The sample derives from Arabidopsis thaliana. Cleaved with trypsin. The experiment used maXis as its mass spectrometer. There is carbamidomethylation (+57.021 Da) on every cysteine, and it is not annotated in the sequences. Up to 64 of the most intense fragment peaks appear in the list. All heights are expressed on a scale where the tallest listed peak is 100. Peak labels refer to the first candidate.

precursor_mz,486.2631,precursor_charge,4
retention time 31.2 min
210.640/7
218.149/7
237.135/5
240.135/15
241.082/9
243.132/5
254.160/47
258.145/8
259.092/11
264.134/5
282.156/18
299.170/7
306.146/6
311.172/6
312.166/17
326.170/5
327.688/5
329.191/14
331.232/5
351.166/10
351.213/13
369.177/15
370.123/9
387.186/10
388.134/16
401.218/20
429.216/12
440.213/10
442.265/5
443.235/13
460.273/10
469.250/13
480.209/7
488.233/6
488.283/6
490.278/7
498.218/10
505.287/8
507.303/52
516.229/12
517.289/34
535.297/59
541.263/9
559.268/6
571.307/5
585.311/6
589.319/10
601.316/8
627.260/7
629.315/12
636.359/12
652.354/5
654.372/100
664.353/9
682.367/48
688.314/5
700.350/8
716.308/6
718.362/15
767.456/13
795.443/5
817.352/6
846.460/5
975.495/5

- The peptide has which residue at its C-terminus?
  Lysine (K).

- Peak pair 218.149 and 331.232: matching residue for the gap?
  The observed gap, 113.083, agrees with the residue mass of leucine or isoleucine (L/I), 113.084.

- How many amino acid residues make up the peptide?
  17 residues in total.

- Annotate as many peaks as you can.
    218.149 y2
  237.135 b2-NH3
  254.160 b2
  331.232 y3
  351.166 y6-NH3^2
  351.213 b3
  369.177 int. EKE-H2O
  370.123 int. EEE-H2O
  387.186 int. EKE
  388.134 int. EEE
  442.265 y4-H2O
  460.273 y4
  507.303 a5
  516.229 int. EKEE
  517.289 b5-H2O
  535.297 b5
  571.307 y5-H2O
  589.319 y5
  654.372 a6
  664.353 b6-H2O
  682.367 b6
  700.350 y6-H2O
  718.362 y6
  767.456 a7
  795.443 b7
  846.460 y7
  975.495 y8

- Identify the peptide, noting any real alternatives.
  PRPPSFLTAEKEEEIAK [0.99]

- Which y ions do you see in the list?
  y2, y3, y4, y5, y6, y7 and y8.

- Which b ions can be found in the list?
  b2, b3, b5, b6 and b7.